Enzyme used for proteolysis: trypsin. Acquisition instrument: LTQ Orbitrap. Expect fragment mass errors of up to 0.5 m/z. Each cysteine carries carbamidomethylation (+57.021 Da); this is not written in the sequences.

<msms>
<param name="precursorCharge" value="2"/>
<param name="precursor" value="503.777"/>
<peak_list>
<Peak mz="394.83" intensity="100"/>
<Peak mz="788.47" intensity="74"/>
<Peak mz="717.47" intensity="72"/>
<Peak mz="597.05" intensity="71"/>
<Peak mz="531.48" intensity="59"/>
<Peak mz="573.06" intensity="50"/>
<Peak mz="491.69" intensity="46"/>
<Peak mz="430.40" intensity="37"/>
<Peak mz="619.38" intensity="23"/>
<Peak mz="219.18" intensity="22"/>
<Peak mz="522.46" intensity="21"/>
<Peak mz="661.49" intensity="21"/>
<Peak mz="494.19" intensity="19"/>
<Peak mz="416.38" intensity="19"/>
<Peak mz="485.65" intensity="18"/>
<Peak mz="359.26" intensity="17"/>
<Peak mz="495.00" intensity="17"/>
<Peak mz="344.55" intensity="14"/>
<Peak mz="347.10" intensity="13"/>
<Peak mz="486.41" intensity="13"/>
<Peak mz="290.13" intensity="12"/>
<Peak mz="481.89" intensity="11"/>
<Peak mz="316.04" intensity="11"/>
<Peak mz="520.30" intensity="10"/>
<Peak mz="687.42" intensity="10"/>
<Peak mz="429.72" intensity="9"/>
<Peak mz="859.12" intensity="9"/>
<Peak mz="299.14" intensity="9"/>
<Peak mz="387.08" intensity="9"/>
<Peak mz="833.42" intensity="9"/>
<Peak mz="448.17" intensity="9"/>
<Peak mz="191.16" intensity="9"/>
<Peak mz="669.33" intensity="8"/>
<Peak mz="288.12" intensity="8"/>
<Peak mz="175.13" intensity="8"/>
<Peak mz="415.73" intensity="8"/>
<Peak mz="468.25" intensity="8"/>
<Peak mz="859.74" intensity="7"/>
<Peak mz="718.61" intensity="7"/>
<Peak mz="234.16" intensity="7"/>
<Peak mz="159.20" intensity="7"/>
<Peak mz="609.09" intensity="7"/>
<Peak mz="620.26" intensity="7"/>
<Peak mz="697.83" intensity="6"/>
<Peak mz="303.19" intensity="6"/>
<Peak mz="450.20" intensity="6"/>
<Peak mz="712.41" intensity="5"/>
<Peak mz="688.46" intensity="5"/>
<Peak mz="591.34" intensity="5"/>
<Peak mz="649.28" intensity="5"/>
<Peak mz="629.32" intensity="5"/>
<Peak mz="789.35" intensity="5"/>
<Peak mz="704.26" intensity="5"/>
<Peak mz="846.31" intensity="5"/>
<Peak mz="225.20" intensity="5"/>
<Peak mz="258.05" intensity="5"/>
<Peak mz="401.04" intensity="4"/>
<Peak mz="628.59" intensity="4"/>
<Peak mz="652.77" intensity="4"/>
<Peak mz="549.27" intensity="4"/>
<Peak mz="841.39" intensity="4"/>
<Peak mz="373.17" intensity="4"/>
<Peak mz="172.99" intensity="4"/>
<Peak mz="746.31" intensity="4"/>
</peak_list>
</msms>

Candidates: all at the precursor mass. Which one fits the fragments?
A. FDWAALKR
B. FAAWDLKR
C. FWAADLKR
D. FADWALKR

B, sequence FAAWDLKR.

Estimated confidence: confident, 99%
Fragment matches: 175.13 [y1] | 303.19 [y2] | 416.38 [y3] | 531.48 [y4] | 717.47 [y5] | 359.26 [y5++] | 788.47 [y6] | 394.83 [y6++] | 430.40 [y7++] | 219.18 [b2] | 290.13 [b3] | 591.34 [b5] | 704.26 [b6] | 191.16 [a2] | 159.20 [immonium W] | 718.61 [y5 13C] | 789.35 [y6 13C]